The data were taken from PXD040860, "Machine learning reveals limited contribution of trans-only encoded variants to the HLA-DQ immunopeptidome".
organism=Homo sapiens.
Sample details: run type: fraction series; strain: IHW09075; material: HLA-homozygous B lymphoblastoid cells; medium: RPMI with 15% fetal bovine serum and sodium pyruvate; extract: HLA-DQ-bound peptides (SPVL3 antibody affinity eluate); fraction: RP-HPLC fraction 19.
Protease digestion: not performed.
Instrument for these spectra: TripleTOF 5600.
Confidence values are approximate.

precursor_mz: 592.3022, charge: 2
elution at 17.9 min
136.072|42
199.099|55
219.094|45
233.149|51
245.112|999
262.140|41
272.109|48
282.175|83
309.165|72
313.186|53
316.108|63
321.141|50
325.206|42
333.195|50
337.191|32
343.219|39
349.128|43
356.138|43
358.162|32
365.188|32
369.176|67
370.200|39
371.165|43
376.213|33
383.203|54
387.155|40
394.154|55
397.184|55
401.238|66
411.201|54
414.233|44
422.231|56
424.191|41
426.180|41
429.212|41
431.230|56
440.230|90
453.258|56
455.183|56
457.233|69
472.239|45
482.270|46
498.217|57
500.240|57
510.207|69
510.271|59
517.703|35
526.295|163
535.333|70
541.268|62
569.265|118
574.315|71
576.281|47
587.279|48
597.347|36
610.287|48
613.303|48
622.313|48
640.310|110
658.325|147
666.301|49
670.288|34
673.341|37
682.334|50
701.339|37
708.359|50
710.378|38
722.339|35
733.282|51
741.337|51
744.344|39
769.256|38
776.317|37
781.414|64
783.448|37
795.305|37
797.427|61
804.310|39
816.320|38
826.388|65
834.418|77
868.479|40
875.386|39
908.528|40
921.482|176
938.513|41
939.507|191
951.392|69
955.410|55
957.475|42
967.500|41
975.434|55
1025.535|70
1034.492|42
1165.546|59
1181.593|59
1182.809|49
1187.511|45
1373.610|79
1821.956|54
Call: LDEAASAPAIPE
Confidence in the match: 99%
Close rivals: -
Elemental formula: C51H82N12O20
Calculated monoisotopic mass: 1182.5768 Da
Precursor error: +11.0 ppm
Bond coverage: 7 of 11
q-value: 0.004
Source protein: Charged multivesicular body protein 5 (CHMP5, Q9NZZ3)
Position in protein: 183-194
Organism: Homo sapiens
Observed mass: 1182.590 Da
Order not shown by the fragments: L1-E3, P8-A9, P11-E12
Peak labels:
- 245.112: y2+
- 358.162: b3+
- 387.155: internal-DEAA
- 411.201: b4-H2O+
- 429.212: b4+
- 500.240: b5+
- 526.295: y5+
- 569.265: b6-H2O+
- 587.279: b6+
- 597.347: y6+
- 640.310: b7-H2O+
- 658.325: b7+
- 826.388: b9+
- 921.482: b10-H2O+
- 939.507: b10+